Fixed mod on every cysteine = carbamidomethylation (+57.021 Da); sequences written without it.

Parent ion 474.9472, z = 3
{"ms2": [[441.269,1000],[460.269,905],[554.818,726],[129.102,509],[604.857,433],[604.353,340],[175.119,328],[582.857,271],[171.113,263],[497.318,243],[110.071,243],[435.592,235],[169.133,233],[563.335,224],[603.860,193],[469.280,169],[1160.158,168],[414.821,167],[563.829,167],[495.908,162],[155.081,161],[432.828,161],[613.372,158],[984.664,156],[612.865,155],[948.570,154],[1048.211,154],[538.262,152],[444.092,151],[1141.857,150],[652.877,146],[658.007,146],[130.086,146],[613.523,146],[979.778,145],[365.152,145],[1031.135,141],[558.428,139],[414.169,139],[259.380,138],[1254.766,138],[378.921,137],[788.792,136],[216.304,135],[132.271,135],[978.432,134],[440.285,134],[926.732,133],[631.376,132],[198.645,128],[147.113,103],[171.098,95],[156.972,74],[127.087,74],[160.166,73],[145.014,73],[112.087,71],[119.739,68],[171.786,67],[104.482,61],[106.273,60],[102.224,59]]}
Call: TPVGSARTRPKPR 90%
Molecular formula: C60H107N23O17
Calculated monoisotopic mass: 1421.8215 Da
Intensity explained: 37%
Annotated peaks: 112.087 imm R-NH3, 171.113 a2, 175.119 y1, 441.269 y12+++, 469.280 prec-NH3+++, 497.318 y4, 554.818 y10-NH3++, 563.335 y10++, 603.860 y11-H2O++, 604.353 y11-NH3++, 604.857 y11-NH3++ isotope, 612.865 y11++, 613.372 y11++ isotope, 652.877 y12-NH3++

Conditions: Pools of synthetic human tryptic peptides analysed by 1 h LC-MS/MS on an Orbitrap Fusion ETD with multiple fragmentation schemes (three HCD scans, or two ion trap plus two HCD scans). Recorded for this sample: run type: standard. Ions fragmented via HCD. Material: synthetic peptides.